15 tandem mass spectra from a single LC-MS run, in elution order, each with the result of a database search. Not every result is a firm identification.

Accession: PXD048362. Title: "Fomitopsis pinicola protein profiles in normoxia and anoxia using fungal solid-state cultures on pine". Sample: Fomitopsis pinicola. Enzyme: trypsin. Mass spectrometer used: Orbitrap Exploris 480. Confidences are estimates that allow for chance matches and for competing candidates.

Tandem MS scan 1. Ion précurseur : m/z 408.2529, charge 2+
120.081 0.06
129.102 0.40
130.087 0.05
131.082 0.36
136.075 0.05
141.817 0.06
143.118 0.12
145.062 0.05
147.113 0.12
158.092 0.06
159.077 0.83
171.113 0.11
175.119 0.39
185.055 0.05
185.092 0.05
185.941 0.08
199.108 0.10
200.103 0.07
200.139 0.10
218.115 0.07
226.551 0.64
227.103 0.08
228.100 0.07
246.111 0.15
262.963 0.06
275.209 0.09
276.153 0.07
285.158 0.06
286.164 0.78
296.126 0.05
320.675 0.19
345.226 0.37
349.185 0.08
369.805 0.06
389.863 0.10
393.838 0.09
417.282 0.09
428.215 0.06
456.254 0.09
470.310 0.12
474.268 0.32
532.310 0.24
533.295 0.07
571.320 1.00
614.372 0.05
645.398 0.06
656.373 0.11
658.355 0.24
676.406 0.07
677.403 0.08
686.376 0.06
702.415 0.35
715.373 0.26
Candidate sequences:
#1 LGIDAAKK, probability 90%
Mods: none; Elemental formula: C36H66N10O11; Monoisotopic mass: 814.4913 Da
Assignments: 147.113 y1 | 275.209 y2 | 417.282 y4 | 532.310 y5 | 645.398 y6 | 702.415 y7 | 171.113 b2 | 129.102 y1-H2O | 130.087 y1-NH3 | 143.118 a2

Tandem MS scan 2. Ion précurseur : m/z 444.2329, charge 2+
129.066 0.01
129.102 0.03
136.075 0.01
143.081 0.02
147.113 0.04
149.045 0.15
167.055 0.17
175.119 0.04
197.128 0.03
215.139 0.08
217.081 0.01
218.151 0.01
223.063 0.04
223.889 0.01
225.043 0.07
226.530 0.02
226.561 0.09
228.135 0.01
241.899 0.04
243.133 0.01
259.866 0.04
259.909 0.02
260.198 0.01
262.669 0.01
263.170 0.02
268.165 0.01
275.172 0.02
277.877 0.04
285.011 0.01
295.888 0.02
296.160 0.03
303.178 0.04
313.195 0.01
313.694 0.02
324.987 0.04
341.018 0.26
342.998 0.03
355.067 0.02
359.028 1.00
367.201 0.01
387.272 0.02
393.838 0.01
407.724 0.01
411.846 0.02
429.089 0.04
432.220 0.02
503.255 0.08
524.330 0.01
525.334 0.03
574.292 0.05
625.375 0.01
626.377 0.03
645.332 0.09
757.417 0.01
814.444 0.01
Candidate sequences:
#1 ELAAAEGAR, probability 90%
Mods: none; Elemental formula: C36H62N12O14; Monoisotopic mass: 886.4508 Da
Assignments: 175.119 y1 | 303.178 y3 | 432.220 y4 | 503.255 y5 | 574.292 y6 | 645.332 y7 | 243.133 b2 | 296.160 b3-H2O | 367.201 b4-H2O | 215.139 a2

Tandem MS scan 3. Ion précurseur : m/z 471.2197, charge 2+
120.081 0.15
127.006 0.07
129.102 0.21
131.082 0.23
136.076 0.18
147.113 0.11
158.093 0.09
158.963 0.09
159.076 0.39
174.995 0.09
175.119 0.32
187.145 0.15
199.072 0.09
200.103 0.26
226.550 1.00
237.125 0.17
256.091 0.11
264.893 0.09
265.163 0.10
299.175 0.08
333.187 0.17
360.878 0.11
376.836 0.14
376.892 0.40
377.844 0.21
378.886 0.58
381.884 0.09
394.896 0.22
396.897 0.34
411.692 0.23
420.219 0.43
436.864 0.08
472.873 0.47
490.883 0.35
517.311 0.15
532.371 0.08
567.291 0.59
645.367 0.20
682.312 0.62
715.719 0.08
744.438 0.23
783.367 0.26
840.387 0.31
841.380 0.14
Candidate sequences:
#1 TGTDFSSAR, probability 99%
Mods: none; Elemental formula: C38H60N12O16; Monoisotopic mass: 940.4250 Da; From protein: Oxaloacetate acetylhydrolase (FOMPIDRAFT_1049706, S8FQ07); Residues: 321-329
Assignments: 175.119 y1 | 333.187 y3 | 420.219 y4 | 567.291 y5 | 682.312 y6 | 783.367 y7 | 840.387 y8 | 159.076 b2 | 158.093 y1-NH3 | 411.692 y8-H2O(2+) | 131.082 a2 | 120.081 F immonium

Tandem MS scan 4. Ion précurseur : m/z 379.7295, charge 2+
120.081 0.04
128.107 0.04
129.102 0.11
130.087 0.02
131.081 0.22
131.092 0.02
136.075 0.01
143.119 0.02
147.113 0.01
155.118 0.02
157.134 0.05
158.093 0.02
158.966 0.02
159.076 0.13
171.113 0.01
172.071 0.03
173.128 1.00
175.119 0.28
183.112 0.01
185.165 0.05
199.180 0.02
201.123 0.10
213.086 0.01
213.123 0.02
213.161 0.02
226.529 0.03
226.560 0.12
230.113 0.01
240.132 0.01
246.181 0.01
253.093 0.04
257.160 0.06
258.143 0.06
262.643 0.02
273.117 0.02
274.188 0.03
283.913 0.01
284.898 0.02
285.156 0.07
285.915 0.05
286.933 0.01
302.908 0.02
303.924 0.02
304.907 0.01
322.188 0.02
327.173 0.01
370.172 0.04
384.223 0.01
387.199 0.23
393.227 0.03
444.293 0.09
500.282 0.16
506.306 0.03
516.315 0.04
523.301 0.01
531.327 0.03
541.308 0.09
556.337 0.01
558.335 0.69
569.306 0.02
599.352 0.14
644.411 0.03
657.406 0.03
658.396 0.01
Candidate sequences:
#1 TVNGLVR, probability 95%
Mods: none; Elemental formula: C32H59N11O10; Monoisotopic mass: 757.4446 Da; From protein: Argininosuccinate synthase (FOMPIDRAFT_1023530, S8E7H7); Residues: 346-352
Assignments: 175.119 y1 | 274.188 y2 | 444.293 y4 | 558.335 y5 | 657.406 y6 | 201.123 b2 | 158.093 y1-NH3 | 257.160 y2-NH3 | 541.308 y5-NH3 | 183.112 b2-H2O | 173.128 a2 | 143.119 int(GL-CO) | 171.113 int(GL) | 172.071 int(NG) | 185.165 int(LV-CO) | 213.161 int(LV) | 285.156 int(NGL) | 384.223 int(VNGL)

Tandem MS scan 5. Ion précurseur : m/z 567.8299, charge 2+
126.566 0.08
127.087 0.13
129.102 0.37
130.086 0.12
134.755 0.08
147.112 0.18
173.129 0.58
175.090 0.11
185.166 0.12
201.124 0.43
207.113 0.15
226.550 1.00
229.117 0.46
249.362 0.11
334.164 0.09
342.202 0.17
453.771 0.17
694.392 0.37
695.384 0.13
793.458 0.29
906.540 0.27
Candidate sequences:
#1 VELVKEYVR, probability 90%
Mods: none; Elemental formula: C52H87N13O15; Monoisotopic mass: 1133.6445 Da; From protein: ATP citrate synthase (FOMPIDRAFT_1136654, S8F2S2); Residues: 640-648
Assignments: 694.392 y5 | 793.458 y6 | 906.540 y7 | 453.771 y7(2+) | 229.117 b2 | 342.202 b3 | 201.124 a2

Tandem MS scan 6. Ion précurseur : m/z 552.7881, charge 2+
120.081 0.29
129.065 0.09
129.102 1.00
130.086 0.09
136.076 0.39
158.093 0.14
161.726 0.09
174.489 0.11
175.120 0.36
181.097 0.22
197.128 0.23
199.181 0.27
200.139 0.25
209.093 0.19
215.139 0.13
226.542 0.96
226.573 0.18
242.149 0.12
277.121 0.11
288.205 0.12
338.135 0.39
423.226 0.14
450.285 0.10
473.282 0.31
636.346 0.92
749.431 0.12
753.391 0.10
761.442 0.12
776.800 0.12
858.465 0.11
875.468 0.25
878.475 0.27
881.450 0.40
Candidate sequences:
#1 EPEIYNAIR, probability 99%
Mods: none; Elemental formula: C49H77N13O16; Monoisotopic mass: 1103.5611 Da; From protein: Phosphoenolpyruvate carboxykinase (ATP) (FOMPIDRAFT_1117902, S8EDA9); Residues: 314-322
Assignments: 175.120 y1 | 288.205 y2 | 473.282 y4 | 636.346 y5 | 749.431 y6 | 878.475 y7 | 158.093 y1-NH3 | 209.093 b2-H2O | 338.135 b3-H2O | 136.076 Y immonium

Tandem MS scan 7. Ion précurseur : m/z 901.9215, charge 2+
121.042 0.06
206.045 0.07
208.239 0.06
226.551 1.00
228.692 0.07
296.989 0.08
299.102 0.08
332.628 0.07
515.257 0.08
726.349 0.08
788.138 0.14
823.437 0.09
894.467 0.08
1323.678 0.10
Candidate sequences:
#1 DNSYGPGFAAAGGGVYATK, probability 60%
Assignments: 823.437 y9 | 894.467 y10 | 1323.678 y15 | 299.102 b3-H2O

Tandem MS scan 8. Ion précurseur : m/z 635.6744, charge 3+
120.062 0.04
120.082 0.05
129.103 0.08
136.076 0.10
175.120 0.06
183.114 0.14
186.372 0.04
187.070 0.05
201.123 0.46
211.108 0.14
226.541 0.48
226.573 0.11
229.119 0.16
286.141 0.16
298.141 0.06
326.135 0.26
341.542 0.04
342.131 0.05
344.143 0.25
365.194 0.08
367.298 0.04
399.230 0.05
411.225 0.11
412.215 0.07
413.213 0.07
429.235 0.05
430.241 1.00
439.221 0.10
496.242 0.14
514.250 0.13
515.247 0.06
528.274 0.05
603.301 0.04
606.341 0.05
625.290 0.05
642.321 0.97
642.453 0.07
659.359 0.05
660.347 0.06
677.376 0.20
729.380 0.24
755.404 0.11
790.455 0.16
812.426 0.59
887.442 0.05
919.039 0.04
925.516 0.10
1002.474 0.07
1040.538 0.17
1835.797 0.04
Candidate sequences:
#1 QAHIGVALLDGTPEDLQK, probability 90%
Mods: none; Elemental formula: C83H137N23O28; Monoisotopic mass: 1904.0003 Da
Assignments: 729.380 y6 | 365.194 y6(2+) | 887.442 y8 | 1002.474 y9 | 606.341 b6 | 677.376 b7 | 790.455 b8 | 129.103 y1-H2O | 812.426 y7-H2O | 659.359 b7-H2O | 660.347 b7-NH3 | 286.141 int(LDG) | 342.131 int(PED)
Probable second peptide in the scan: EVDIGIPDPTGR (2+, m/z 634.83): 175.120 y1 | 229.119 b2 | 344.143 b3 | 430.241 y4 | 514.250 b5 | 642.321 y6 | 755.404 y7 | 925.516 y9 | 1040.538 y10

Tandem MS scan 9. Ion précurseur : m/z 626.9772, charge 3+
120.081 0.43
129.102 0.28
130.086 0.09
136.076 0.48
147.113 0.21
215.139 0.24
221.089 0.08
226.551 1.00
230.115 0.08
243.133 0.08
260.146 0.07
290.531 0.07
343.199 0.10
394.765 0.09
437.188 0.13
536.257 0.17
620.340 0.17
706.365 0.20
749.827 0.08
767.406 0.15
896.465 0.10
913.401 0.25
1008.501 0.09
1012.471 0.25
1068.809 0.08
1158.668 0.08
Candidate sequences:
#1 NGQHVLGYNEFTQLMK, probability 90%
Mods: none; Elemental formula: C83H127N23O25S; Monoisotopic mass: 1877.9094 Da
Assignments: 147.113 y1 | 620.340 y5 | 767.406 y6 | 896.465 y7 | 437.188 b4 | 536.257 b5 | 706.365 b7 | 129.102 y1-H2O | 130.086 y1-NH3 | 221.089 int(GY) | 230.115 int(TQ) | 343.199 int(TQL) | 120.081 F immonium | 136.076 Y immonium

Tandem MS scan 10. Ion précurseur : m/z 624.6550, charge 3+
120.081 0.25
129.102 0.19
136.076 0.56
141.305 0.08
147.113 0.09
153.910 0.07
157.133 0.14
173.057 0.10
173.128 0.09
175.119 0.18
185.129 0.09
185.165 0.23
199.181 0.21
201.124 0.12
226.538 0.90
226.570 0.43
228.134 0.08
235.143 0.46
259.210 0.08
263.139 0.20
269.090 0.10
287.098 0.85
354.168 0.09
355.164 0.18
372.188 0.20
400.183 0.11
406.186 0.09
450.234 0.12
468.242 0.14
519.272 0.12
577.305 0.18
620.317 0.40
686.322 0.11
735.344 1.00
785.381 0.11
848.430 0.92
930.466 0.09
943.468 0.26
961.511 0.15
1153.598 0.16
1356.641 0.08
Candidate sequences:
#1 YVLLDDPLSAVDSHTAR, probability 90%
Mods: none; Elemental formula: C82H130N22O28; Monoisotopic mass: 1870.9425 Da
Assignments: 175.119 y1 | 686.322 y6 | 943.468 y9 | 1153.598 y11 | 577.305 y11(2+) | 263.139 b2 | 235.143 a2 | 136.076 Y immonium
Probable second peptide in the scan: DGNLLDTLC[+57.0215]AR (2+, m/z 624.31): 173.057 b2 | 287.098 b3 | 400.183 b4 | 406.186 y3 | 519.272 y4 | 620.317 y5 | 735.344 y6 | 848.430 y7 | 961.511 y8

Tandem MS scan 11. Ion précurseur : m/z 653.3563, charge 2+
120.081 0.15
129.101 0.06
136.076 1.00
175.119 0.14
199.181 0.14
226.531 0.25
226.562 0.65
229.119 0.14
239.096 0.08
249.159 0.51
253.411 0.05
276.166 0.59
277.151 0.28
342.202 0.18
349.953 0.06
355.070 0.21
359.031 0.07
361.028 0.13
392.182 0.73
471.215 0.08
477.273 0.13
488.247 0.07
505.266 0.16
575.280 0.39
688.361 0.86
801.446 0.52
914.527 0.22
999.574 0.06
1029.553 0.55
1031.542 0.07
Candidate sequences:
#1 YLDLIISPDTR, probability 99%
Mods: none; Elemental formula: C59H96N14O19; Monoisotopic mass: 1304.6976 Da; From protein: Lysine--tRNA ligase (FOMPIDRAFT_1025114, S8DX32); Residues: 222-232
Assignments: 175.119 y1 | 276.166 y2 | 488.247 y4 | 575.280 y5 | 688.361 y6 | 801.446 y7 | 914.527 y8 | 1029.553 y9 | 277.151 b2 | 392.182 b3 | 505.266 b4 | 471.215 y4-NH3 | 249.159 a2 | 477.273 a4 | 229.119 int(LD) | 342.202 int(LDL) | 136.076 Y immonium

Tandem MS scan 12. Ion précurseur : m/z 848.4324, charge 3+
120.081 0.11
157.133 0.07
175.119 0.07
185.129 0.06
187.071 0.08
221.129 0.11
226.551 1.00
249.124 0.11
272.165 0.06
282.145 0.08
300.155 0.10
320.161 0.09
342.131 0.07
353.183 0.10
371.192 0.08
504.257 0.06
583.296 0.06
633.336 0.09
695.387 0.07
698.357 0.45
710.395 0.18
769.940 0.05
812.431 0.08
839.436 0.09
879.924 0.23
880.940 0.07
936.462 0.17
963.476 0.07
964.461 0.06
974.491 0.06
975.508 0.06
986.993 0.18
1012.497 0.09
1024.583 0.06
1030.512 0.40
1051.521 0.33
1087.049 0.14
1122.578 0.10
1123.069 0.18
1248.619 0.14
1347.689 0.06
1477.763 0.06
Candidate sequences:
#1 EGIAISTITYNDEGEVRPIFYR, probability 90%
Mods: none; Elemental formula: C114H175N29O37; Monoisotopic mass: 2542.2704 Da; From protein: Amine oxidase (FOMPIDRAFT_102040, S8EXF9); Residues: 337-358
Assignments: 175.119 y1 | 695.387 y5 | 633.336 y10(2+) | 879.924 y14(2+) | 936.462 y15(2+) | 986.993 y16(2+) | 1030.512 y17(2+) | 1087.049 y18(2+) | 187.071 b2 | 300.155 b3 | 371.192 b4 | 282.145 b3-H2O | 353.183 b4-H2O | 120.081 F immonium
Probable second peptide in the scan: ALEDGHLGAVGLDVFPDEPQVNPR (3+, m/z 849.10): 185.129 b2 | 710.395 y6 | 839.436 y7 | 1051.521 y9 | 1248.619 b13 | 1347.689 b14

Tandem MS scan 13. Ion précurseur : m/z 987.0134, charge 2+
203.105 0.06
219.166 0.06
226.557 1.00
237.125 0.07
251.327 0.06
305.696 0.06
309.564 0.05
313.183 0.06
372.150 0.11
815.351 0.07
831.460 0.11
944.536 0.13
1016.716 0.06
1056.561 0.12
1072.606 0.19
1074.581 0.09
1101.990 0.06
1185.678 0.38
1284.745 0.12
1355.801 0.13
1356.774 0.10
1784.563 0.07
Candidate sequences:
#1 TTDDGQAVIQLETAAGAAIK, probability 90%
Mods: none; Elemental formula: C83H141N23O32; Monoisotopic mass: 1972.0113 Da
Assignments: 831.460 y9 | 944.536 y10 | 1072.606 y11 | 1185.678 y12 | 1284.745 y13 | 1355.801 y14 | 203.105 b2 | 372.150 int(DGQA)

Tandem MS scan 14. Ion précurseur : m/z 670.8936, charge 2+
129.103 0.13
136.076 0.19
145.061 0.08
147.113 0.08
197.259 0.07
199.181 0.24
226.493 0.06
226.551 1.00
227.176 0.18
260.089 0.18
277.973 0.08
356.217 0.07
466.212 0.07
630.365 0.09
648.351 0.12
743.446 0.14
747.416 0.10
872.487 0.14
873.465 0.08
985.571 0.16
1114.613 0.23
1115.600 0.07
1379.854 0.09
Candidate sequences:
#1 LLEIELDAVGIR, probability 90%
Mods: none; Elemental formula: C60H105N15O19; Monoisotopic mass: 1339.7711 Da
Assignments: 630.365 y6 | 743.446 y7 | 872.487 y8 | 985.571 y9 | 1114.613 y10 | 227.176 b2 | 356.217 b3 | 199.181 a2

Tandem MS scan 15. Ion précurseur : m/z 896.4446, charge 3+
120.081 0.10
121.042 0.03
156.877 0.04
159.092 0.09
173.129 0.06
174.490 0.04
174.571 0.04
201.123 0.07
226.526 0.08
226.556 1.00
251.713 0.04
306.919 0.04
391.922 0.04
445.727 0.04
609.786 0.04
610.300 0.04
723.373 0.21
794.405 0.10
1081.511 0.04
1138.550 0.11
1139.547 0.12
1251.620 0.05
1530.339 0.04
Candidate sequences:
#1 LSLDDKHFFDFALGWTAPTAGSYK, probability 90%
Mods: none; Elemental formula: C127H179N29O36; Monoisotopic mass: 2686.3068 Da; From protein: Uncharacterized protein (FOMPIDRAFT_1023367, S8EDJ6); Residues: 102-125
Assignments: 723.373 y7 | 794.405 y8 | 1081.511 y10 | 1138.550 y11 | 1251.620 y12 | 201.123 b2 | 609.786 b10(2+) | 173.129 a2 | 120.081 F immonium | 159.092 W immonium | 1139.547 y11+i